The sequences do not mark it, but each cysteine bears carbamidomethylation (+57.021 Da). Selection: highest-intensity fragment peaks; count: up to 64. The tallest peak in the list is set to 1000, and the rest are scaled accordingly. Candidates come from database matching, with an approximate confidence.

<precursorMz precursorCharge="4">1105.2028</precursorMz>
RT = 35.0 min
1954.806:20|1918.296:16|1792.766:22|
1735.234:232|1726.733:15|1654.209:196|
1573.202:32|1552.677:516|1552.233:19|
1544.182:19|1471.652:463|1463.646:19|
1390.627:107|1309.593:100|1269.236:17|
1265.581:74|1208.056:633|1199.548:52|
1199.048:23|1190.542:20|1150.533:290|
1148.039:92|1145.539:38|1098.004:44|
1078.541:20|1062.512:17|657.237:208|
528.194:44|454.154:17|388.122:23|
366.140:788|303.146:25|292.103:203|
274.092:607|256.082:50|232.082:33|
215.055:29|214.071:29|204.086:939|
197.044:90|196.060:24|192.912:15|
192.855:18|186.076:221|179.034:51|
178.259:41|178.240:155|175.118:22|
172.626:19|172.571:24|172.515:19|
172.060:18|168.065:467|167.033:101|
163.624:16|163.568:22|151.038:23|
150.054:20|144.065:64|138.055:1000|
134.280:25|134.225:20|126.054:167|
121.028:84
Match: no reliable match

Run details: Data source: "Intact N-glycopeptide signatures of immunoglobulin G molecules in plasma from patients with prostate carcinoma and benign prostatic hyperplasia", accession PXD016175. Sample organism: Homo sapiens. Sample details: material: blood plasma, purified IgG; clinical group: benign prostatic hyperplasia; extract: HILIC N-glycopeptide enrichment. Enzymatic digestion was performed using trypsin. The measurements used Orbitrap Fusion Lumos as the mass spectrometer and HCD for fragmentation.